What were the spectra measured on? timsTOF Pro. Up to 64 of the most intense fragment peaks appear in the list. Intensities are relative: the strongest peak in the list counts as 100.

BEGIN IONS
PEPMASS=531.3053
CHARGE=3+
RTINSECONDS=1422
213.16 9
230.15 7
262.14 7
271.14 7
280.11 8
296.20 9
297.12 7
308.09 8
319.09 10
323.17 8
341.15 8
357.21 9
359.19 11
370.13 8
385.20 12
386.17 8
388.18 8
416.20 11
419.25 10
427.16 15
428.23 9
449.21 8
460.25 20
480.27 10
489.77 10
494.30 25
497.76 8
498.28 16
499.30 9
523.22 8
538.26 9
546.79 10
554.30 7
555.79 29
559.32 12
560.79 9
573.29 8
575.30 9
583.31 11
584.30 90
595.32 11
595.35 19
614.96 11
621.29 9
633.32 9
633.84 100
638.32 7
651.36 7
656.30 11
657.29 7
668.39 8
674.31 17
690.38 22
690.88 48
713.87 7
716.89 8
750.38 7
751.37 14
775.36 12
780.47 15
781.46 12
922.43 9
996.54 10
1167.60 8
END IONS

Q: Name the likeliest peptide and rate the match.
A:
- LVIVGDGGTGKTTFVK (0.99)

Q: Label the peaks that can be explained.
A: 494.30 is y4, 595.35 is y5, 780.47 is y7, 498.28 is y10++, 555.79 is y11++, 1167.60 is y12, 584.30 is y12++, 633.84 is y13++, 690.38 is y14++, 213.16 is b2, 499.30 is b11++, 489.77 is y10-NH3++, 546.79 is y11-H2O++, 575.30 is y12-H2O++, 230.15 is internal KT

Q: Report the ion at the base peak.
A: m/z 633.84, ion y13++, the last 13 residues (VGDGGTGKTTFVK), charge 2+.

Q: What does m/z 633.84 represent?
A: The peak at m/z 633.84 belongs to y13++, i.e. the last 13 residues (VGDGGTGKTTFVK), charge 2+.

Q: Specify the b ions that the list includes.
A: b2 and b11.

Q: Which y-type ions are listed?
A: y4, y5, y7, y10, y11, y12, y13 and y14.